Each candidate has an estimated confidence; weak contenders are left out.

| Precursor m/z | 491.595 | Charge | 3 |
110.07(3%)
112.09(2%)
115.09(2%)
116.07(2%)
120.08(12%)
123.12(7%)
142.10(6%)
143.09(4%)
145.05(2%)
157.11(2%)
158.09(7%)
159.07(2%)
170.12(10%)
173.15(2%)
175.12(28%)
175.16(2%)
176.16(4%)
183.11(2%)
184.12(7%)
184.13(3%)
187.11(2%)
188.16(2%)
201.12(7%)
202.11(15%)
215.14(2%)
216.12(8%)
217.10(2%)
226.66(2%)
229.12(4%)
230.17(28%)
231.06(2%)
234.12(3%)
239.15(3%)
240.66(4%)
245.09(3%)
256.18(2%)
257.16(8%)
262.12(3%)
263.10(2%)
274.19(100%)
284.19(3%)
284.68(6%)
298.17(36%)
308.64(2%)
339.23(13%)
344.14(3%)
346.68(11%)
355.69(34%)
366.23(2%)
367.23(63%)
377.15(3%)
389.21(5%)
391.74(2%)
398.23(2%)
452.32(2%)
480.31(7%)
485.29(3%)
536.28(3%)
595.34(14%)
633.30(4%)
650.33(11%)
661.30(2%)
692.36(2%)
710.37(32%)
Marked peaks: y2 (274.19); b1 (367.23); b3^2 (298.17); b4^2 (355.69); b4 (710.37); y1 (175.12); cleaved tag (230.17); b3 (595.34); a1 (339.23); imm F (120.08); y5 (650.33); b4-18^2 (346.68); y2-17 (257.16); y1-17 (158.09); int(LD-28) (201.12); b2 (480.31); b1^2 (184.12); y3 (389.21); b2^2 (240.66); y5-17 (633.30); int(LD) (229.12); int(NF) (262.12); y4 (536.28); imm H (110.07); int(NFD) (377.15); int(NF-28) (234.12); int(LDD) (344.14); y1-18 (157.11); imm R-17 (112.09); b4-18 (692.36); int(FD) (263.10); y2-18 (256.18); a2 (452.32); int(DD) (231.06)
Assignment: [TMT6plex]-HLDDINFDVR 99%
Mods: a TMT 6/10/11-plex tag on the N-terminus
Theoretical neutral mass: 1471.7622 Da
Matched intensity: 81%
Cleavages seen: 9 of 9
Protein match: Small subunit processome component 20 homolog (Utp20, Q5XG71)
Protein positions: 1439-1448
Species: Mus musculus
Precursor neutral mass: 1471.763 Da
Residues the ladder does not order: none

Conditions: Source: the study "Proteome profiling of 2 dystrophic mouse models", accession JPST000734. Sample source (organism): Mus musculus. The sample: strain: C57BL/6 background; material: tibialis anterior muscle; health: mixed: healthy and Duchenne muscular dystrophy models; time: 16 weeks of age; multiplexed genotypes: wild type, mdx, mdx52 (3 mice each); fraction: IEF fraction 36. Digestion enzyme: trypsin. Acquisition details: instrument Q Exactive, fragmentation HCD.